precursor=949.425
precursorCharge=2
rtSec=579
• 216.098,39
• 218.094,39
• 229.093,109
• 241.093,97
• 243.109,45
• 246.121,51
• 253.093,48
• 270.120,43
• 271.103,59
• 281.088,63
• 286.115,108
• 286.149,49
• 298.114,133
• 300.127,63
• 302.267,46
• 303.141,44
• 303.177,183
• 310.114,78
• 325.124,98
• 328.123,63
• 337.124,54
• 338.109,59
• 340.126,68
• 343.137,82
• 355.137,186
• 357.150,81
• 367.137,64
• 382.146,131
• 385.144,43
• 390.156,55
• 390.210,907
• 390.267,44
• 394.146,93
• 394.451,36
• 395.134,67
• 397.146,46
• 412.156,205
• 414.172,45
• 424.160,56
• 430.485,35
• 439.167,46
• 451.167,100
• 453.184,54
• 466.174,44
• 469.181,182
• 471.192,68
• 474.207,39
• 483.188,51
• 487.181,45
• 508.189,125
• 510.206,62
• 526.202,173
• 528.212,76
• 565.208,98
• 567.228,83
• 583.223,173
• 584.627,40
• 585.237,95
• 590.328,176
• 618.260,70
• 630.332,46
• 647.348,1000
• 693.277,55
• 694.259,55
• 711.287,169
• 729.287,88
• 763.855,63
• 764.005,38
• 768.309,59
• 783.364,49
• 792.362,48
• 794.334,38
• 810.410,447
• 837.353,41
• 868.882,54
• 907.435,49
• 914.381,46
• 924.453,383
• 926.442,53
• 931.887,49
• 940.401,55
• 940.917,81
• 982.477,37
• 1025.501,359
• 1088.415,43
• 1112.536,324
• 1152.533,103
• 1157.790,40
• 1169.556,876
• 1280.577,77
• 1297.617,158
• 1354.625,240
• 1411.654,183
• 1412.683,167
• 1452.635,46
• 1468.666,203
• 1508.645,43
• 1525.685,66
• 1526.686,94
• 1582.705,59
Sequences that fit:
1. GSGGGGGGGGQGSTNYGK(+72.02)SQR (confidence 75%)
2. something unlisted (confidence 25%)
Observed mass: 1896.835 Da
Fragment assignments: TN internal = 216.098 | GGGG internal = 229.093 | b4-H2O = 241.093 | GGQ internal = 243.109 | y2-NH3 = 286.149 | b5-H2O = 298.114 | y2 = 303.177 | b6-H2O = 355.137 | y3 = 390.210 | b7-H2O = 412.156 | b8-H2O = 469.181 | b8 = 487.181 | b9-H2O = 526.202 | b10-H2O = 583.223 | y4 = 590.328 | y5-NH3 = 630.332 | y5 = 647.348 | b11-H2O = 711.287 | b11 = 729.287 | b12-H2O = 768.309 | y16-NH3++ = 783.364 | y6 = 810.410 | y19-NH3++ = 868.882 | y7-NH3 = 907.435 | y7 = 924.453 | precursor-H2O++ = 940.401 | precursor-NH3++ = 940.917 | y8 = 1025.501 | b15 = 1088.415 | y9 = 1112.536 | y10-NH3 = 1152.533 | y10 = 1169.556 | y11-NH3 = 1280.577 | y11 = 1297.617 | y12 = 1354.625 | y13 = 1411.654 | y14 = 1468.666 | b18 = 1508.645 | y15 = 1525.685 | y15 M+1 = 1526.686 | y16 = 1582.705

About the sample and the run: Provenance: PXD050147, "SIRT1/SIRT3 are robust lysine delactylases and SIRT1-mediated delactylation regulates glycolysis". Sample organism: Homo sapiens. Conditions of this sample: strain: HepG2; material: cells; health: hepatoblastoma; genotype: SIRT1 knockout; extract: lysine lactylation peptide enrichment (pan anti-Kla). The enzyme used for digestion was trypsin. The instrument in this experiment was Q Exactive HF; ions were fragmented by HCD.